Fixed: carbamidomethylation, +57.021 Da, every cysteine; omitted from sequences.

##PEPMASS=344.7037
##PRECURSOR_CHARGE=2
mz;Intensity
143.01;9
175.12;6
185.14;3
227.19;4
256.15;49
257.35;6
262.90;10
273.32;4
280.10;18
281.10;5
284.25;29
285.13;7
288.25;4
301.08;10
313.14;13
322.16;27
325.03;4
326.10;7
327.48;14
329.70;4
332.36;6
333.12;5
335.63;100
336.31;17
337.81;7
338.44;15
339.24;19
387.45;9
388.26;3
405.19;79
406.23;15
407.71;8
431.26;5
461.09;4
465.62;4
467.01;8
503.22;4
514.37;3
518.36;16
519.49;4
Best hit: (+42.01)-AAAGTKK (0.90)
Calculated mass: 687.3915 Da
Precursor mass error: +1.9 ppm
Bonds covered: 3 of 6
Source protein: Unconventional myosin-VI (Myo6, Q64331)
Neutral mass: 687.393 Da
Fragment annotation: b2 at 185.14 | b3 at 256.15 | b4 at 313.14 | parent-H2O++ at 335.63

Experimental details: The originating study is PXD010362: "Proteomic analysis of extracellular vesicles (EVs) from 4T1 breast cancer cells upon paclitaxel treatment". The origin of the sample is Mus musculus. Experimental condition: strain: 4T1; material: extracellular vesicles; treatment: vehicle (cremophor); time: 72 h; medium: EV-depleted medium with 5% FBS. Analysis was carried out on LTQ Orbitrap Elite. The fragment scans are low resolution (about ±0.5 m/z).